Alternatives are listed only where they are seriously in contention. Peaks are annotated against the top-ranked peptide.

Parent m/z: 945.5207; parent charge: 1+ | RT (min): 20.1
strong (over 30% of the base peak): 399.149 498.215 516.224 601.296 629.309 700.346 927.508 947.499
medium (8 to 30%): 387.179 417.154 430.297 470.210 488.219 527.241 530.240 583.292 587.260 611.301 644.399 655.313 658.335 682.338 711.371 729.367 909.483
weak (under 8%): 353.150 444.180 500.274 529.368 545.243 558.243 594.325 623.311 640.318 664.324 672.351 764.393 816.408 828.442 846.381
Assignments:
mz,ion
387.179,int. TADV
399.149,b4-H2O+
417.154,b4+
430.297,y4+
498.215,b5-H2O+
516.224,b5+
529.368,y5+
611.301,b6-H2O+
629.309,b6+
644.399,y6+
672.351,a7+
682.338,b7-H2O+
700.346,b7+
828.442,b8+
927.508,precursor-H2O+
Sequence: ETADVIAKV
Match probability: 0.99
Bond coverage: 6 of 8; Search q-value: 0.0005; Neutral mass: 944.513 Da; Order not shown by the fragments: E1-A3

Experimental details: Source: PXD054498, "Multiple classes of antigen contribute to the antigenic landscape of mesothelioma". Species: Homo sapiens. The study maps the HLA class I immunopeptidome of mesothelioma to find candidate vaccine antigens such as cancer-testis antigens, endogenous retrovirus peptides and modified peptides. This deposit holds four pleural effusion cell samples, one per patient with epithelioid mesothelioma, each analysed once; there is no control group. Sample conditions: material: pleural effusion cells; clinical group: epithelioid malignant pleural mesothelioma; extract: HLA class I peptides (W6/32 immunoprecipitation). The peptides under study were measured in the absence of a protease digestion step. The instrument was Bruker Daltonics timsTOF series.